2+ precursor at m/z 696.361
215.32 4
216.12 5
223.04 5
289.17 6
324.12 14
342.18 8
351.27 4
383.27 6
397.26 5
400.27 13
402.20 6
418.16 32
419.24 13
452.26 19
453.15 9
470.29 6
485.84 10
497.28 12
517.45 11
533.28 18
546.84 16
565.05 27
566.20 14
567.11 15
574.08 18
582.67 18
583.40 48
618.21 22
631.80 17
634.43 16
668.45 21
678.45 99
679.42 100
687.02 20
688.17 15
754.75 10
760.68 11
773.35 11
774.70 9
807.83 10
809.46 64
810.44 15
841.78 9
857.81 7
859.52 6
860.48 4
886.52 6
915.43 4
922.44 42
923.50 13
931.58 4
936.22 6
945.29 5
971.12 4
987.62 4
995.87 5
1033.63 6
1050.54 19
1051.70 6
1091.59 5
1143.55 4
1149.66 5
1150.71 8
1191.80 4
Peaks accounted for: 289.17 -> y2 | 324.12 -> b3-H2O | 342.18 -> b3 | 400.27 -> y3-H2O | 418.16 -> y3 | 452.26 -> b4-H2O | 470.29 -> b4 | 533.28 -> y4 | 583.40 -> b5 | 631.80 -> y10²⁺ | 668.45 -> a6 | 678.45 -> b6-H2O | 679.42 -> b6-NH3 | 809.46 -> y6 | 810.44 -> y6 M+1 | 859.52 -> b7 | 860.48 -> b7 M+1 | 922.44 -> y7 | 923.50 -> y7 M+1 | 1033.63 -> y8-NH3 | 1050.54 -> y8 | 1051.70 -> y8 M+1 | 1149.66 -> y9
Rank 1: (+42.01)-SLVQIIYDENR [65%] / (+42.01)-SIVQIIYDENR [20%] / other [15%]
Observed mass: 1390.707 Da

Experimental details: The biological material was derived from Homo sapiens. The sample: strain: MCF-7; material: cells; extract: immunoprecipitate, in-gel trypsin digest. Digestion protease: trypsin. Fragment tolerance: 0.5 m/z.